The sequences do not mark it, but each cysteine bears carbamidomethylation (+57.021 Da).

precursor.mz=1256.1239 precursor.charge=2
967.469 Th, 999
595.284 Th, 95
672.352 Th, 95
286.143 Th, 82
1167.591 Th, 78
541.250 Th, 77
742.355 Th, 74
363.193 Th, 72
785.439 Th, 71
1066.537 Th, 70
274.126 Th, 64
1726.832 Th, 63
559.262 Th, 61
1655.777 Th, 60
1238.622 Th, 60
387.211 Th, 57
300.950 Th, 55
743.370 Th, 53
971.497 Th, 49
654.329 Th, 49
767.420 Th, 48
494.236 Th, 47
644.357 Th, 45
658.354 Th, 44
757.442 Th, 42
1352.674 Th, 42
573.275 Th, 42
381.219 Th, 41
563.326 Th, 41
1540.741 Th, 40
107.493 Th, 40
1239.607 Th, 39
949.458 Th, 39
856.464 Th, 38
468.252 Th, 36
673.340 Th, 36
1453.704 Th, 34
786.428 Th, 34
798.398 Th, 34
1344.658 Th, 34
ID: EGVLCLLADSTNATVPQFTMSEK, 0.99
PTMs: only the fixed ones | Monoisotopic mass: 2510.2033 Da | Precursor error: +11.9 ppm | Bonds covered: 16 of 22
Fragment matches: internal-LC at 274.126 | b3+ at 286.143 | y3+ at 363.193 | b4-H2O+ at 381.219 | internal-LCL at 387.211 | y4+ at 494.236 | b5-H2O+ at 541.250 | b5+ at 559.262 | y5+ at 595.284 | a6+ at 644.357 | b6-H2O+ at 654.329 | b6+ at 672.352 | y6+ at 742.355 | a7+ at 757.442 | b7-H2O+ at 767.420 | b7+ at 785.439 | b8+ at 856.464 | y8-H2O+ at 949.458 | y8+ at 967.469 | b9+ at 971.497 | y9+ at 1066.537 | y10+ at 1167.591 | y11+ at 1238.622 | b13+ at 1344.658 | y12+ at 1352.674 | y13+ at 1453.704 | y14+ at 1540.741 | y15+ at 1655.777 | y16+ at 1726.832

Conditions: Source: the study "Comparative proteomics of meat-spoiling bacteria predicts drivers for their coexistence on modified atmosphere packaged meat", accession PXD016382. Recorded for this sample: material: bacterial cells; medium: meat simulation medium; time: exponential growth phase. Enzyme: trypsin. The measurements used Q Exactive HF-X as the mass spectrometer and HCD for fragmentation.